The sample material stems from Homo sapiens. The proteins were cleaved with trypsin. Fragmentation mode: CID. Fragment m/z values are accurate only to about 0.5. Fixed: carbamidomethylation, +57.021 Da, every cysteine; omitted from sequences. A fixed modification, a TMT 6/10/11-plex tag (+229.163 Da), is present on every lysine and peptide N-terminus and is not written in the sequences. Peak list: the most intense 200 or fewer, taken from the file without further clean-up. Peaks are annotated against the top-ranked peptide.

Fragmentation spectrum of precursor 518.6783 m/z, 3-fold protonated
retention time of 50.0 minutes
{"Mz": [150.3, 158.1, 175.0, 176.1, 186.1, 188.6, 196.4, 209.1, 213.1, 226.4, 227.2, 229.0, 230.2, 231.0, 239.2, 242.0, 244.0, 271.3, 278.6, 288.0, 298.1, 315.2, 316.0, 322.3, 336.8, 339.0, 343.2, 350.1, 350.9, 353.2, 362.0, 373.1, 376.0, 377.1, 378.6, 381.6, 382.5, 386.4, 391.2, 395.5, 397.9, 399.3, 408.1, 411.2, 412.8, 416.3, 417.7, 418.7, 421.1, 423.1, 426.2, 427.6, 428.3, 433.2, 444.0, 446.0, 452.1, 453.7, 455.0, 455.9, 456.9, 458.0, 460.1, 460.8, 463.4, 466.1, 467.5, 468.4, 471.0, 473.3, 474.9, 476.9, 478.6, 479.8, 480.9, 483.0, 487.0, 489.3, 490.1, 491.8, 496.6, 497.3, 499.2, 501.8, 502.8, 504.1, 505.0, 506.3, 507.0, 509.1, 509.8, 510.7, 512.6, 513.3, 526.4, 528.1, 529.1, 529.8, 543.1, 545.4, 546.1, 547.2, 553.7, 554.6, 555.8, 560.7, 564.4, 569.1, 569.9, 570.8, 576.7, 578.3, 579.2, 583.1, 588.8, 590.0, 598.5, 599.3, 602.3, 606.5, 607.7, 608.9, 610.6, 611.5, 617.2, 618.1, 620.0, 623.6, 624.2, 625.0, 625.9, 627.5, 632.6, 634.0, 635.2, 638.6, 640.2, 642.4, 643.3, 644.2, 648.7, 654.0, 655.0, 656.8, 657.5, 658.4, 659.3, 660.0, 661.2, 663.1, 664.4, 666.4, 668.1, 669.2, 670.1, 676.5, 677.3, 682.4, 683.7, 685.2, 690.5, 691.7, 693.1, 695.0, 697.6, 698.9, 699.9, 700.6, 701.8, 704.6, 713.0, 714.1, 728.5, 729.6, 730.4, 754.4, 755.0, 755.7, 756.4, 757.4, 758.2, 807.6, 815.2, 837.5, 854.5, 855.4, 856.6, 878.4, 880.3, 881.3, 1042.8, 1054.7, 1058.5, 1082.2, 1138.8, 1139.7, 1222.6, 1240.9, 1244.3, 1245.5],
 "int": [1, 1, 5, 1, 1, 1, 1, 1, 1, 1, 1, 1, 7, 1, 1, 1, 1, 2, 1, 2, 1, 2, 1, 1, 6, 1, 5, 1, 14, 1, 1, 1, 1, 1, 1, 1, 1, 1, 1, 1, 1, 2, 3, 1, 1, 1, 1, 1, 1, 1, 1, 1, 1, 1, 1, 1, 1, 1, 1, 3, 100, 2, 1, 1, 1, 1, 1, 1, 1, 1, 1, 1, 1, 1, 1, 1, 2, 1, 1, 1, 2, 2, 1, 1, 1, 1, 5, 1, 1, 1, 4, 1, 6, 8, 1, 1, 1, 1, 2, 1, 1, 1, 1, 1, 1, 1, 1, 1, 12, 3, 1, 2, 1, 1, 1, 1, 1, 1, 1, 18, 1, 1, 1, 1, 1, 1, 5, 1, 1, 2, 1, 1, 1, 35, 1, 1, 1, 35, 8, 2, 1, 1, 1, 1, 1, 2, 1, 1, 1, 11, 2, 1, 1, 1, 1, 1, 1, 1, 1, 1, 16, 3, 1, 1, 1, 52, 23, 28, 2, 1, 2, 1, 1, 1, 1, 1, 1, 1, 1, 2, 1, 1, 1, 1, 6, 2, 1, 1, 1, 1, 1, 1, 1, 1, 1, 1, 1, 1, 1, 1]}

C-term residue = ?
R, arginine.

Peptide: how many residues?
Peptide length = 9 residues.

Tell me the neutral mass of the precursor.
1553.013 Da, which is the difference m/z − 1.00728 multiplied by 3.

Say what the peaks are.
175.0	y1
271.3	y2-NH3
343.2	b1
350.9	b2++
456.9	b4++
512.6	parent-H2O+++
513.3	b5++
569.9	b6++
606.5	y8++
634.0	b7++
642.4	y5
643.3	y5 isotope
690.5	b8++
700.6	b2
701.8	b2 isotope
854.5	y7
855.4	y7 isotope

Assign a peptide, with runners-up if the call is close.
IKPDLIQLR
P(correct): 99%
Next best: none found

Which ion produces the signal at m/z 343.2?
mz=343.2; ion=b1; description=the first residue (I), charge 1+

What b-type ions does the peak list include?
b1, b2, b4, b5, b6, b7 and b8.

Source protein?
Phosphatidylinositol 3-kinase regulatory subunit gamma (PIK3R3, Q92569), residues 298 to 306 (other genes whose proteins hold it: 1).

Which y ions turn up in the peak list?
y1, y5, y7 and y8.